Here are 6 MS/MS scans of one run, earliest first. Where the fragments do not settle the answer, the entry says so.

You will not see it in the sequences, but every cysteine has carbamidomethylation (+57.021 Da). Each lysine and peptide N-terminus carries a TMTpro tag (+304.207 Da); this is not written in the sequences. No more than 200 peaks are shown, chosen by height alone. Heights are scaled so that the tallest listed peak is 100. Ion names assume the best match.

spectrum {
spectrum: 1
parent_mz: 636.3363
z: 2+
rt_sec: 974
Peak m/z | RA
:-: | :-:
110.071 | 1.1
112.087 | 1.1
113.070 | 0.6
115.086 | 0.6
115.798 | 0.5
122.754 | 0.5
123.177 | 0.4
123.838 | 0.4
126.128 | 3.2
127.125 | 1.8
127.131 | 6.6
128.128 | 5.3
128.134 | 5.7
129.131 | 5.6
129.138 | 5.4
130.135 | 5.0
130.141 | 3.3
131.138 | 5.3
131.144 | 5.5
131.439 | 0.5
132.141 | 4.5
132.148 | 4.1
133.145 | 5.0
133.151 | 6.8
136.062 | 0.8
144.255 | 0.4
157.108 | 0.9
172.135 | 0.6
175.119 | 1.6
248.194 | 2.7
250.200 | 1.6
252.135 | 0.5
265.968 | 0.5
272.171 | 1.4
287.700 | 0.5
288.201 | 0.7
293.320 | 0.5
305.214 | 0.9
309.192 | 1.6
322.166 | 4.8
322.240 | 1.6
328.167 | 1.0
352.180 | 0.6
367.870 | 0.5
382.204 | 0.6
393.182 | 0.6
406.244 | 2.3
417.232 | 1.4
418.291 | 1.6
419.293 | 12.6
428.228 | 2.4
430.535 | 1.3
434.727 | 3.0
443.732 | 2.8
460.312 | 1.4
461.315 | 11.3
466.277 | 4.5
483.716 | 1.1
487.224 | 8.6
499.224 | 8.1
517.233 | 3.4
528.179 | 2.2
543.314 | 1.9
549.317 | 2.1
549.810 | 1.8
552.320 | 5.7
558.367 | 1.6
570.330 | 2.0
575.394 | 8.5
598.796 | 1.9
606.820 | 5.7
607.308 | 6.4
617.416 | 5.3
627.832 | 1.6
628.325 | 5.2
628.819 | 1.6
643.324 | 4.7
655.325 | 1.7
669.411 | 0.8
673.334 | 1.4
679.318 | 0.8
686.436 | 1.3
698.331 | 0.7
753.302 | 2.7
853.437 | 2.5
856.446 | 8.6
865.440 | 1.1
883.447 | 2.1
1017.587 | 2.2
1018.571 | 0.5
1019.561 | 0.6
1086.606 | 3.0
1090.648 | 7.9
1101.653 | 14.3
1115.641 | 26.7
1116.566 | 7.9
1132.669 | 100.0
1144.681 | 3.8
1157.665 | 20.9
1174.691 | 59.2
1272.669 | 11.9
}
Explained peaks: none made
Suggested sequence: unassigned

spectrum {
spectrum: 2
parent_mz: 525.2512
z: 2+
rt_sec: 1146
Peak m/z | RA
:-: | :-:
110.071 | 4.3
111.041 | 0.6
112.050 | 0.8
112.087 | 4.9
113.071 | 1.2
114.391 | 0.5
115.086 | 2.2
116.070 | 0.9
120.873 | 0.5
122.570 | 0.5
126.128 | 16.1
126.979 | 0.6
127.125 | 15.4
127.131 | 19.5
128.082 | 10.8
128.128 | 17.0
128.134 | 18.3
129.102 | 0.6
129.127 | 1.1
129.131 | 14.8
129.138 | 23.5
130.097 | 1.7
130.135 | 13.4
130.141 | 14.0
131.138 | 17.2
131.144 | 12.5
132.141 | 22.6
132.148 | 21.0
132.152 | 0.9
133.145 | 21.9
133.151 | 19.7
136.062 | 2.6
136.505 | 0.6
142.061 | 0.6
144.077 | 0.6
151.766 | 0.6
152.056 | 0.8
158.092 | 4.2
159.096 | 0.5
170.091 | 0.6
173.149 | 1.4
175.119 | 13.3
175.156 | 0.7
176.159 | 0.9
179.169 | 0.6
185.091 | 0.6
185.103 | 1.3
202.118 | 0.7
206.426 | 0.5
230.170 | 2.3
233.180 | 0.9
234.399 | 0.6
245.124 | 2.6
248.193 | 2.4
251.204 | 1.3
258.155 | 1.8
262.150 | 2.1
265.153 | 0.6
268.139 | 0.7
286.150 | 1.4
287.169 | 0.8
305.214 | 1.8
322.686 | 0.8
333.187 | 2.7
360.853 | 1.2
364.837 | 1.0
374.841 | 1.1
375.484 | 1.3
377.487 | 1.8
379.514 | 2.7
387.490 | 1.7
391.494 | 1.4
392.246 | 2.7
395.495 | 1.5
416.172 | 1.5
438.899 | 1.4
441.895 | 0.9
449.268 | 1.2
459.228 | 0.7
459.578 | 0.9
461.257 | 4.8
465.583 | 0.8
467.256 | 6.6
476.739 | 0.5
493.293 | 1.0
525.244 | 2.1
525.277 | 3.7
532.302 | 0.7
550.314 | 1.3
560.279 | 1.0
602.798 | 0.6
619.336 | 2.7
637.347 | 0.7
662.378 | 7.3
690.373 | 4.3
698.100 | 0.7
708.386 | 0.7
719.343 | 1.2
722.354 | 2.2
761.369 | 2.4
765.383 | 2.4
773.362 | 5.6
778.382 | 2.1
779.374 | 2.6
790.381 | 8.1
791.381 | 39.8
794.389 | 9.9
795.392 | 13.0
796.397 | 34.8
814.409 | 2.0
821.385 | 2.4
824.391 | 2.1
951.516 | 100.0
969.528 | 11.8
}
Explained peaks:
175.12,y1
262.15,y2
333.19,y3
392.25,b1
449.27,b2
550.31,b3
158.09,y1-NH3
245.12,y2-NH3
560.28,y6-H3PO4
532.30,b3-H2O
619.34,b4-H3PO4
690.37,b5-H3PO4
112.09,imm. R-NH3
305.21,whole tag
126.13,tag reporter
127.13,tag reporter
127.13,tag reporter
128.13,tag reporter
128.13,tag reporter
129.13,tag reporter
129.13,tag reporter
129.14,tag reporter
130.14,tag reporter
130.14,tag reporter
131.14,tag reporter
131.14,tag reporter
132.14,tag reporter
132.15,tag reporter
132.15,tag reporter
133.15,tag reporter
133.15,tag reporter
159.10,y1-NH3+i
Suggested sequence: SGTS(+79.97)ASR, fairly confident, 85%; alternatively none of these, doubtful, 15%

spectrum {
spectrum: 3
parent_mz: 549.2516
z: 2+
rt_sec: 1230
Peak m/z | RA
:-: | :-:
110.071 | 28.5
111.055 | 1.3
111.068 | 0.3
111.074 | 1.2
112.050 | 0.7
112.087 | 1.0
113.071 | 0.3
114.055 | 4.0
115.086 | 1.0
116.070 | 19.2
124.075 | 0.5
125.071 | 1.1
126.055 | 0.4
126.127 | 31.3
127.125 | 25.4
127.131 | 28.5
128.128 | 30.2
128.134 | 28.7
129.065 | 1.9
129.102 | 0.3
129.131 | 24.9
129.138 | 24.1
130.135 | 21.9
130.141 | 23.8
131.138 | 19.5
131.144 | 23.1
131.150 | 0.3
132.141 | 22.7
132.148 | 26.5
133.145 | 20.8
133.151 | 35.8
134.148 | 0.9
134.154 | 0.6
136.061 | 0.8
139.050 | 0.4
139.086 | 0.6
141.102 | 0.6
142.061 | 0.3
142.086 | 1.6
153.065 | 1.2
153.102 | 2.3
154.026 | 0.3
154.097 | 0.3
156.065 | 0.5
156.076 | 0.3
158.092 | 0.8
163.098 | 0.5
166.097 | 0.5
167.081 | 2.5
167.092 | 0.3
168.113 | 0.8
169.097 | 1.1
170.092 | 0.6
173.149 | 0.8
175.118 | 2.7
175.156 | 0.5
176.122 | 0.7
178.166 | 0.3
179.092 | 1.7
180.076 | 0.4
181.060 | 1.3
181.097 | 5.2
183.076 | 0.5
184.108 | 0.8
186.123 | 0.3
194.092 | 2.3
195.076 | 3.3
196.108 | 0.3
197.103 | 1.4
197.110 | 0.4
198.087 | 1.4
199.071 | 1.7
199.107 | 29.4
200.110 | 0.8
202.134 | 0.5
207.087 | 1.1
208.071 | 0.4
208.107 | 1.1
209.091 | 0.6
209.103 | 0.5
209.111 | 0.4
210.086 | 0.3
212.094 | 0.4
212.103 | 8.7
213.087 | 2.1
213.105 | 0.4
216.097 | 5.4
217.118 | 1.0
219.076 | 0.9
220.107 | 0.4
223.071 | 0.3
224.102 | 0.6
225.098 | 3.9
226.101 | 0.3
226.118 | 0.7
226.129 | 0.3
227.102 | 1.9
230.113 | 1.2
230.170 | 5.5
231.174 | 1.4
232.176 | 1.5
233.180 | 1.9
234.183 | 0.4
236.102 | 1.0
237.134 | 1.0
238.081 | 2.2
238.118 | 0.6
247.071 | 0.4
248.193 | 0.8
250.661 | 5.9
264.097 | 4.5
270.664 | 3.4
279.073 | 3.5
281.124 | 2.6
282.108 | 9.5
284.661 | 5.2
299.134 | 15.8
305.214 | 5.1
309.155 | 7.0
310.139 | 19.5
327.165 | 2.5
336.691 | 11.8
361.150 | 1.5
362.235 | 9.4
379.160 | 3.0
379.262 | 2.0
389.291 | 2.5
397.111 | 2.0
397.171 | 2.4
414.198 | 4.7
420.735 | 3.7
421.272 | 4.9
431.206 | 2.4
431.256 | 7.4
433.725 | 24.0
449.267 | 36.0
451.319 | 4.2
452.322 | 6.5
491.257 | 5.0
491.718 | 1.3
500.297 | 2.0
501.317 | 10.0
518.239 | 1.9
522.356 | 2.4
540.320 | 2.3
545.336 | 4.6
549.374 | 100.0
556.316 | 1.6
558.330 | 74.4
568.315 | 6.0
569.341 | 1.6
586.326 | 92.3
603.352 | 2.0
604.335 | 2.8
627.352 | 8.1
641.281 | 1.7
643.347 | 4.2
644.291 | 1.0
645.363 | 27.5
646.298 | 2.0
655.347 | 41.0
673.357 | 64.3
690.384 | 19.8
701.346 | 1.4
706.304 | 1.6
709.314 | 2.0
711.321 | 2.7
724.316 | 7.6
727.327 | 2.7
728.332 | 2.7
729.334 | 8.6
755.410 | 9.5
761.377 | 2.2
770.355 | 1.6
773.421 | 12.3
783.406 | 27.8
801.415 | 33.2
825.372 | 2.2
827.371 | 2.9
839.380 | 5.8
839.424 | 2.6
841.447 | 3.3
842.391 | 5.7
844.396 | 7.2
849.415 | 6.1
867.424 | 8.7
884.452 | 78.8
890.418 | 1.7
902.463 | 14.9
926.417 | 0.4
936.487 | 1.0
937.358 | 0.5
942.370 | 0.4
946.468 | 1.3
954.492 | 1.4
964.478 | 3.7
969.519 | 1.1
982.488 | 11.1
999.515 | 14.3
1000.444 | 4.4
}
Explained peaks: none made
Suggested sequence: unknown

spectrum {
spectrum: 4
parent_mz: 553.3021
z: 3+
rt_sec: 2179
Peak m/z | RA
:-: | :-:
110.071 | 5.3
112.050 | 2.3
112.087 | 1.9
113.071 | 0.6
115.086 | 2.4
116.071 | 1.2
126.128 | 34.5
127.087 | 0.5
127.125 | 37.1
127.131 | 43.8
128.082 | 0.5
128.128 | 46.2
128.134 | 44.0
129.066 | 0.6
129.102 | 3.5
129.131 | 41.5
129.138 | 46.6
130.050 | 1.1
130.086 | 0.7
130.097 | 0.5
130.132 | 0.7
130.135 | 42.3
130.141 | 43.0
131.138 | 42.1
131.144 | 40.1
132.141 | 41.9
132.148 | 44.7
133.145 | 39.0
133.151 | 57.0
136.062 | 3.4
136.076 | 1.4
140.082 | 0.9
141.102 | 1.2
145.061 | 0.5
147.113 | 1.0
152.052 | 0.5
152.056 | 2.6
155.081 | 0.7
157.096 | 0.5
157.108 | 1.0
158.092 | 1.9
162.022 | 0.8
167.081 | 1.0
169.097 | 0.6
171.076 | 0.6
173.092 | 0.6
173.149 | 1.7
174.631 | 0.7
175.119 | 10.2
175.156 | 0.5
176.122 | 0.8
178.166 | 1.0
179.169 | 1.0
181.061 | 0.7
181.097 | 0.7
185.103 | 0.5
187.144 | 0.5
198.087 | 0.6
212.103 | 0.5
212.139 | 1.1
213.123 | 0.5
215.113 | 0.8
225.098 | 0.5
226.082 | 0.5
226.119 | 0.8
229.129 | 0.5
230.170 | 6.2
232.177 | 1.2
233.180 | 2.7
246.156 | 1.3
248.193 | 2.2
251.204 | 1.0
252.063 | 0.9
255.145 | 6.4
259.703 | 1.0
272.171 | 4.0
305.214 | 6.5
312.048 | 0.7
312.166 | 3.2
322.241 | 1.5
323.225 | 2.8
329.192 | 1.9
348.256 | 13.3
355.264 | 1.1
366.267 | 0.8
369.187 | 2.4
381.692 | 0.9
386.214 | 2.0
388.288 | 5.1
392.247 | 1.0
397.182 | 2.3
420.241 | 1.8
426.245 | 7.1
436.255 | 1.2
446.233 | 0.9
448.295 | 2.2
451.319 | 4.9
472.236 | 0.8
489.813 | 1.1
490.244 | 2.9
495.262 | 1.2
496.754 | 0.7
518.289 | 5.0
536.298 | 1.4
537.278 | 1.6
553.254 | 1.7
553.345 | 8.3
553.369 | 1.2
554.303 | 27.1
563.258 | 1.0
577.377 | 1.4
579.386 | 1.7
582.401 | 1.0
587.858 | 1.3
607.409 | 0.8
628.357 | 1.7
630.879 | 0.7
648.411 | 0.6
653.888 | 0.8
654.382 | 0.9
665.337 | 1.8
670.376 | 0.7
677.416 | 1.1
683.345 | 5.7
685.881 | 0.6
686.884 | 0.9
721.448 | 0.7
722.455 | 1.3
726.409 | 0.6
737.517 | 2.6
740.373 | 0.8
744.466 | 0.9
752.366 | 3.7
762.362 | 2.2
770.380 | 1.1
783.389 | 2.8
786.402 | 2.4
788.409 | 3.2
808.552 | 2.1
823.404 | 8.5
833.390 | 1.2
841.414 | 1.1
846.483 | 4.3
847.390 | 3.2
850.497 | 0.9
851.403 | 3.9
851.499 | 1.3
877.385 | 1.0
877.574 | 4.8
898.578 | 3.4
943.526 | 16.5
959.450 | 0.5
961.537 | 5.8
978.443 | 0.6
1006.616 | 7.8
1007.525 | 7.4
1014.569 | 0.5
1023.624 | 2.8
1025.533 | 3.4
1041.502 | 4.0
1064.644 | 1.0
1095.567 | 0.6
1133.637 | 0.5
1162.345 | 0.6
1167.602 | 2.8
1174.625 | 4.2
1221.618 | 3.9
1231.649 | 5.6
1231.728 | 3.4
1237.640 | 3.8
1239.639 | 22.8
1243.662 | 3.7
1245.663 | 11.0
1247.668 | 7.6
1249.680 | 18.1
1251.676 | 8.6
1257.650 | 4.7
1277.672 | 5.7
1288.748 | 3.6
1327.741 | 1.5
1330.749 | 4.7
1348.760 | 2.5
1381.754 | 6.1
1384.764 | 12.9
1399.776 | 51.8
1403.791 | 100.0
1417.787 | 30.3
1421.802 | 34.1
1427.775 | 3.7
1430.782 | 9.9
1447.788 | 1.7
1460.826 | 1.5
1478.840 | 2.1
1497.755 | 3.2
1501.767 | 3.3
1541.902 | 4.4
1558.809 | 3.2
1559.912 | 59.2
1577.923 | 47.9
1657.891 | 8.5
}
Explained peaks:
175.12,y1
272.17,y2
329.19,y3
386.21,y4
229.13,y5^2
683.35,y7
737.52,b1
808.55,b2
157.11,y1-H2O
158.09,y1-NH3
255.15,y2-NH3
312.17,y3-NH3
369.19,y4-NH3
537.28,y6-NH3
665.34,y7-H2O
752.37,y8-H3PO4
823.40,y9-H3PO4
877.57,b3-H3PO4
1006.62,b4-H3PO4
587.86,b6-H3PO4^2
1231.73,b7-H3PO4
1288.75,b8-H3PO4
1657.89,prec
112.09,imm. R-NH3
305.21,whole tag
126.13,tag reporter
127.13,tag reporter
127.13,tag reporter
128.13,tag reporter
128.13,tag reporter
129.13,tag reporter
129.14,tag reporter
130.13,tag reporter
130.14,tag reporter
130.14,tag reporter
131.14,tag reporter
131.14,tag reporter
132.14,tag reporter
132.15,tag reporter
133.15,tag reporter
133.15,tag reporter
176.12,y1+i
Suggested sequence: KAS(+79.97)EPAGGPR, fairly confident, 90%

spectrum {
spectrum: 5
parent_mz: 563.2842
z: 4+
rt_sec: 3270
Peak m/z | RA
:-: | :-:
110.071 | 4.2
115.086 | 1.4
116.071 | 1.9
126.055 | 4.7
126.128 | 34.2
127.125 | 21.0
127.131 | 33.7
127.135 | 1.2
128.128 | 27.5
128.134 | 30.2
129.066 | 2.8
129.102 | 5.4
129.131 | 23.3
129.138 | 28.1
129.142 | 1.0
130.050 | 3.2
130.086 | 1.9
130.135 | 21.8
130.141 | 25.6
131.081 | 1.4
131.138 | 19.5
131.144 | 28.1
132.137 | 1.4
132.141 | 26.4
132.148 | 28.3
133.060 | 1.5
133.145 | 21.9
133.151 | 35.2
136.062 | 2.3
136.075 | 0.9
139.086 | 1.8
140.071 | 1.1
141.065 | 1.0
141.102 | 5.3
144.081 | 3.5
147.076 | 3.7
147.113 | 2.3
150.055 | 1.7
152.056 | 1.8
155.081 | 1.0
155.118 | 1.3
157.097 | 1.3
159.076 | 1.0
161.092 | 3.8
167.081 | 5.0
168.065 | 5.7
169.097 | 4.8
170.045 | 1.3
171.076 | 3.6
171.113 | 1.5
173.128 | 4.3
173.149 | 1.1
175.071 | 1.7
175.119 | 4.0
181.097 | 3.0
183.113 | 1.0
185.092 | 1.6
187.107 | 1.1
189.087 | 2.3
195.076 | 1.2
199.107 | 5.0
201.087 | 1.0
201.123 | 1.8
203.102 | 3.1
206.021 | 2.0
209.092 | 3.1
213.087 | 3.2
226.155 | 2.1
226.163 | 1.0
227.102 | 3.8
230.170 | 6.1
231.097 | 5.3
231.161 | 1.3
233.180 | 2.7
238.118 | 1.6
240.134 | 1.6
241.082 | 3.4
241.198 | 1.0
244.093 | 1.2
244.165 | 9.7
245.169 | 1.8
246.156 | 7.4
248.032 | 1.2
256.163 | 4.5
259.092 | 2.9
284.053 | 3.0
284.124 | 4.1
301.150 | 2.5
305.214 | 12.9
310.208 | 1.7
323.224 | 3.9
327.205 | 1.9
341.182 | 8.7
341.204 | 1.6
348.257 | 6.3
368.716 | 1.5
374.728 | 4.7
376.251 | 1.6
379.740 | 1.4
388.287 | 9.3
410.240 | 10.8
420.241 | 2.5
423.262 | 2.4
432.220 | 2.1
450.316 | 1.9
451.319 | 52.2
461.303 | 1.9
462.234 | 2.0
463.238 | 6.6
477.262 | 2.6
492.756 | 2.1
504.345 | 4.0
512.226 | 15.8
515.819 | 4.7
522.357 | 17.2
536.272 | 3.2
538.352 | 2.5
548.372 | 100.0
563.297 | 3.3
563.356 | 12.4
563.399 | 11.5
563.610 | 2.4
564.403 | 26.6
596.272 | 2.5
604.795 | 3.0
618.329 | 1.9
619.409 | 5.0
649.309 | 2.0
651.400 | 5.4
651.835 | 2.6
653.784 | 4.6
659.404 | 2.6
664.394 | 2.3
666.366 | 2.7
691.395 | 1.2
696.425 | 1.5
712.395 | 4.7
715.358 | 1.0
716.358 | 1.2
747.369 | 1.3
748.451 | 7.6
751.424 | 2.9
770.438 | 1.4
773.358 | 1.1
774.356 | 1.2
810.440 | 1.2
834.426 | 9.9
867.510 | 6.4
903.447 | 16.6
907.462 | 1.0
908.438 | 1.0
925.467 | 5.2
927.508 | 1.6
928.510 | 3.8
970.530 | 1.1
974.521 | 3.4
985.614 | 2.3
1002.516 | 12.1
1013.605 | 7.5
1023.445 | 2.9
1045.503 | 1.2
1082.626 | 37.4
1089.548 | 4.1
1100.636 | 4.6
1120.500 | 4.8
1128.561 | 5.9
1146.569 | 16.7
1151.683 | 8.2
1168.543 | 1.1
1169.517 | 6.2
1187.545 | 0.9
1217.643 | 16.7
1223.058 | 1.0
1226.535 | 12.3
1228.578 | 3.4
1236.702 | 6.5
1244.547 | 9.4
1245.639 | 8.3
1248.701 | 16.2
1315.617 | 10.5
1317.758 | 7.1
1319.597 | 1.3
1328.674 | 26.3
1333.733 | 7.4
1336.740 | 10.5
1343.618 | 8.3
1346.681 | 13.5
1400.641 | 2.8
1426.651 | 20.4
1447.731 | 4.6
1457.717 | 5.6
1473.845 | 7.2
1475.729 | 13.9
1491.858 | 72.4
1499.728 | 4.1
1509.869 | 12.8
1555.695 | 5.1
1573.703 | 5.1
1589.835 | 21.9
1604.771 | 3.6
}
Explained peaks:
451.32,y1
226.16,y1^2
548.37,y2
834.43,b4
1244.55,b8
1343.62,b9
1573.70,b11
659.40,y3-H2O
903.45,b5-H3PO4
1002.52,b6-H3PO4
1089.55,b7-H3PO4
1169.52,b7-H2O
1146.57,b8-H3PO4
1226.54,b8-H2O
1245.64,b9-H3PO4
1346.68,b10-H3PO4
1426.65,b10-H2O
1475.73,b11-H3PO4
1555.70,b11-H2O
1604.77,b12-H3PO4
1315.62,a9
305.21,whole tag
126.13,tag reporter
127.13,tag reporter
127.13,tag reporter
127.14,tag reporter
128.13,tag reporter
128.13,tag reporter
129.13,tag reporter
129.14,tag reporter
129.14,tag reporter
130.14,tag reporter
130.14,tag reporter
131.14,tag reporter
131.14,tag reporter
132.14,tag reporter
132.14,tag reporter
132.15,tag reporter
133.15,tag reporter
133.15,tag reporter
Suggested sequence: EREDS(+79.97)VSGVTEEPK, fairly confident, 90%; alternatively EREDSVS(+79.97)GVTEEPK, doubtful, 10%
The fragments leave the site open.

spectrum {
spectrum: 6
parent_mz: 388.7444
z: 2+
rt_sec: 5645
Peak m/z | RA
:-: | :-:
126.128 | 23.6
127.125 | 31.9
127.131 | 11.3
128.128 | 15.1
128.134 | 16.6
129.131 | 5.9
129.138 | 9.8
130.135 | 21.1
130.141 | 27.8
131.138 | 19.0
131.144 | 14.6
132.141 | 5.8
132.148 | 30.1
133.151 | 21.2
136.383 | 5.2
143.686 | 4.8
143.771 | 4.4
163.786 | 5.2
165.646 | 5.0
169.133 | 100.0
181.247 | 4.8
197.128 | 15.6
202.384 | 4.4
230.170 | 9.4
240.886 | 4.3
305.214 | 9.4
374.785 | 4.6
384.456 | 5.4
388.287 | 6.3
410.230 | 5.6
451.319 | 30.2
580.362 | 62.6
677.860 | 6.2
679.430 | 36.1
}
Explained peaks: none made
Suggested sequence: not identified

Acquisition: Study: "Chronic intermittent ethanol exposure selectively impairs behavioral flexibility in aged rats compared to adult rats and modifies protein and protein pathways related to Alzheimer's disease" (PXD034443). Sample: Rattus norvegicus. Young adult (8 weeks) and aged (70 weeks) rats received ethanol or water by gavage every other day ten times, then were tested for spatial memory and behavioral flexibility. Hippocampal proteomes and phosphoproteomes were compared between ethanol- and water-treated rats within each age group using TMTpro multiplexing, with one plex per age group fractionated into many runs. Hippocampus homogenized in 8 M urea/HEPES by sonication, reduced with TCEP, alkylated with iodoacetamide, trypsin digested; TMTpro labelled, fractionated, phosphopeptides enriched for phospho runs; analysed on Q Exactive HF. Recorded for this sample: material: hippocampus; time: aged (70 weeks old at start); extract: phosphopeptide enrichment; tmt mix: ethanol gavage and water gavage rats; fraction: 11. Proteins were cut into peptides with trypsin. The data come from Q Exactive HF.